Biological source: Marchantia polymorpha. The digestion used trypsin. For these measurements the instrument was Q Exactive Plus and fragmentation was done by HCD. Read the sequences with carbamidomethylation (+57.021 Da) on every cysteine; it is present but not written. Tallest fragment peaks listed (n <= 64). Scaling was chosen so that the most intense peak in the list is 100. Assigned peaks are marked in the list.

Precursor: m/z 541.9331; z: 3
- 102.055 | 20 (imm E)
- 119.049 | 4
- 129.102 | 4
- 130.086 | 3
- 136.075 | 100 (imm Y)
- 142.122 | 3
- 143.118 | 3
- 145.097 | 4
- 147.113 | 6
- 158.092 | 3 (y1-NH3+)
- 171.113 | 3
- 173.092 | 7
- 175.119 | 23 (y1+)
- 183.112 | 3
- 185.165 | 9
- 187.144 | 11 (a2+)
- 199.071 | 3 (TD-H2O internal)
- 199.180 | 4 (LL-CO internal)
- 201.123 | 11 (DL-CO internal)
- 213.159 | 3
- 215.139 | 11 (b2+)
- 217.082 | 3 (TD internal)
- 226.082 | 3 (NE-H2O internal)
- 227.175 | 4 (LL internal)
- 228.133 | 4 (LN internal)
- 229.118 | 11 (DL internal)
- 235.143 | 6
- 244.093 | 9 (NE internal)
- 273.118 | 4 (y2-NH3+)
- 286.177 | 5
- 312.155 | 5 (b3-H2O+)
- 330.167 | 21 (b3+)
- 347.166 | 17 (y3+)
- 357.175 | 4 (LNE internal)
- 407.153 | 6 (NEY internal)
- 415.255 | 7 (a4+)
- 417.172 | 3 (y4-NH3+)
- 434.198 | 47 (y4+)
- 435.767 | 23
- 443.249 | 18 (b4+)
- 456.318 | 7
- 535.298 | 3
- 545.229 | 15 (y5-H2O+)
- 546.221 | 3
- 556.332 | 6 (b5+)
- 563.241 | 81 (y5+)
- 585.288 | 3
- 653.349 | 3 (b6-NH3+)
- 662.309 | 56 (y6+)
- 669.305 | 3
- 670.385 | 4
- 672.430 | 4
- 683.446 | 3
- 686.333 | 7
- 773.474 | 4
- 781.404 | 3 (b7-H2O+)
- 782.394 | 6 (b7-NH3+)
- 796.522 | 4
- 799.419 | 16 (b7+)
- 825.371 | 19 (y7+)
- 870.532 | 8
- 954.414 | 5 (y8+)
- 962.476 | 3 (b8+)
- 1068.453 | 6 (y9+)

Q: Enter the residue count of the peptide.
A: Residue count: 14.

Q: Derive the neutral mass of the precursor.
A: 1622.777 Da; that is (m/z − 1.00728) times 3.

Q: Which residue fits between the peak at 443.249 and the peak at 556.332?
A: A gap of 113.083 fits leucine or isoleucine (L/I), residue mass 113.084.

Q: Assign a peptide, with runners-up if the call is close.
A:
#1 ITDLLNEYVESGDR (99%)

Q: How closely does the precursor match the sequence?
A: -0.8 ppm, based on a calculated m/z of 541.9335.

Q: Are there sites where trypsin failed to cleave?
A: None were missed.

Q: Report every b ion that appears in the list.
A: b2, b3, b4, b5, b7 and b8.

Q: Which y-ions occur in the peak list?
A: y1, y3, y4, y5, y6, y7, y8 and y9.